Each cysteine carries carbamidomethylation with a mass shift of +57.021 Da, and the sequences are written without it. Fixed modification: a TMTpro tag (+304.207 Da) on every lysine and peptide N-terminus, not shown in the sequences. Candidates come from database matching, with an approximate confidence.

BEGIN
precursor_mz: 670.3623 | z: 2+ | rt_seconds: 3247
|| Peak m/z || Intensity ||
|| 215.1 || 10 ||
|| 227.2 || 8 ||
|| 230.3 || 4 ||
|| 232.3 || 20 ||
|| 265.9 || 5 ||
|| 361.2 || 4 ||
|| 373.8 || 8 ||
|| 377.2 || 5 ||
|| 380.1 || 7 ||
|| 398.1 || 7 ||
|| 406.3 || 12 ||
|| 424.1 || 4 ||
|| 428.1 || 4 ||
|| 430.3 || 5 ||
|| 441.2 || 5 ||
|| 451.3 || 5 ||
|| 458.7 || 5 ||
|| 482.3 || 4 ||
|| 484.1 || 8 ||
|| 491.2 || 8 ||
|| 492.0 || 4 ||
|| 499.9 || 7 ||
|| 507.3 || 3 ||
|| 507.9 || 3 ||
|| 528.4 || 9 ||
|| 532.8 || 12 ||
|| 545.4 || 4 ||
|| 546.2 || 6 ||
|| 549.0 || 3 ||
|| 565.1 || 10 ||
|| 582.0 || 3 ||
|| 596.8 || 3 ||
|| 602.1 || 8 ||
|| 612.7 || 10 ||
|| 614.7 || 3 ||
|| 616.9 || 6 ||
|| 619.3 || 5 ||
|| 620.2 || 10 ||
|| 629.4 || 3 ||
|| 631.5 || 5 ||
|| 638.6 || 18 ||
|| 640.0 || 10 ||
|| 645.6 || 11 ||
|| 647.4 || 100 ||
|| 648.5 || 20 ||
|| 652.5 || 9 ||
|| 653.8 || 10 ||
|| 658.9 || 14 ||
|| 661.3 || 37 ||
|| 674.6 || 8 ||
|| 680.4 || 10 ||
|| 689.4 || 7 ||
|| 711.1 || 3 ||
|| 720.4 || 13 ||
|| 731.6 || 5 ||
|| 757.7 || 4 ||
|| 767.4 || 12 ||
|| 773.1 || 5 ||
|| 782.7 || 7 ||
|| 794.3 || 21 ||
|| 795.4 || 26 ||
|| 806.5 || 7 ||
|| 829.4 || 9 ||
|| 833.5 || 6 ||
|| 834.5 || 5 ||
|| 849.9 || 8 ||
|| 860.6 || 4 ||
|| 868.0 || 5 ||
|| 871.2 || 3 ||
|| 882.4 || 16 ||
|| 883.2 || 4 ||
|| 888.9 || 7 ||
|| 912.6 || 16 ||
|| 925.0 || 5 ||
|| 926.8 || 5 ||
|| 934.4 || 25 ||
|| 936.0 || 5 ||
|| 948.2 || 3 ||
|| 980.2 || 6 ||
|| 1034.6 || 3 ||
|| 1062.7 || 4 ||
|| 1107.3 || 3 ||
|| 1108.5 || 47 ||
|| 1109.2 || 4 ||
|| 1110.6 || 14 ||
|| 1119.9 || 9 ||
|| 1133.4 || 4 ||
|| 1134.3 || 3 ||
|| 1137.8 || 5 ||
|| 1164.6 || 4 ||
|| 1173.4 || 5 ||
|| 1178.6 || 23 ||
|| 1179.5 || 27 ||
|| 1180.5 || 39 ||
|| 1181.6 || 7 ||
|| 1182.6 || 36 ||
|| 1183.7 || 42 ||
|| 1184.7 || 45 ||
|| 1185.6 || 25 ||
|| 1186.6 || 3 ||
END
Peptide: TTIFS[Formyl]PEGR - tentative; else TT[Formyl]IFSPEGR - doubtful
These differ only in where the modification sits.
Measured neutral mass: 1338.710 Da
Matched peaks (first sequence): b7 1108.5, prec-H2O++ 661.3, y8 934.4, y2 232.3, b5 882.4, y6 720.4, b1 406.3, b4 767.4, b3 620.2, y2-NH3 215.1, y7 833.5, y4-NH3 441.2, y3 361.2, b2 507.3

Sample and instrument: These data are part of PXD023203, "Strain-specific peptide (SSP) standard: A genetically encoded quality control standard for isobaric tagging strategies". The sample originates from Mus musculus. Proteolysis: trypsin. Which instrument and fragmentation? Orbitrap Eclipse and CID. Fragment m/z values are accurate only to about 0.5.